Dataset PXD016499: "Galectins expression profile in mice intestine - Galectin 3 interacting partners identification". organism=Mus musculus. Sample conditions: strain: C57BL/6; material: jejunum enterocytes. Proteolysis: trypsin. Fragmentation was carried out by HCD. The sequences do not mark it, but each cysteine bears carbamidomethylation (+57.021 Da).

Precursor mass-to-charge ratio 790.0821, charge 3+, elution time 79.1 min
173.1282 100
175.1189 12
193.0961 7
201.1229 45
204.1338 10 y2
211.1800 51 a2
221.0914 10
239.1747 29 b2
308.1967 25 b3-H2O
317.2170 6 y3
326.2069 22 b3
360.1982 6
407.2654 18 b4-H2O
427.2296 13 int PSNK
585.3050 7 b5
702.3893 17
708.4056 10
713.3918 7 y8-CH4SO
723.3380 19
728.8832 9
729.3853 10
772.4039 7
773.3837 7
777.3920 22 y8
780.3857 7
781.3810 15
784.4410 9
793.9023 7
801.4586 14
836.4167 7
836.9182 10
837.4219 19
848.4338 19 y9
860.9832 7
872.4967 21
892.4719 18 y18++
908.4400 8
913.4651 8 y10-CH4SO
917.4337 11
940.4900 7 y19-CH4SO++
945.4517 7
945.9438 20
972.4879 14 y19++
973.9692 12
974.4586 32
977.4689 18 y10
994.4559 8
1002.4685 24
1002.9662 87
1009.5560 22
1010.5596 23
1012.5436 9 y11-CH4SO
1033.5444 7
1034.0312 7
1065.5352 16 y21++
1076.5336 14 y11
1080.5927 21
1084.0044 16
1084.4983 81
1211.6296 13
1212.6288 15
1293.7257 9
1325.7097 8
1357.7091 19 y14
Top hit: [Delta:H(2)C(2)]-VLSVCPSNKPAIVEAGGM[Oxidation]QALGK (0.85)
Calculated monoisotopic mass: 2367.2290 Da | Precursor error: -1.9 ppm | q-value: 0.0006 | Protein match: Junction plakoglobin (Jup, Q02257) | Observed mass: 2367.224 Da | Order not fixed by the main ion series: V1-L2, P6-K9, P10-I12, G16-A20, G22-K23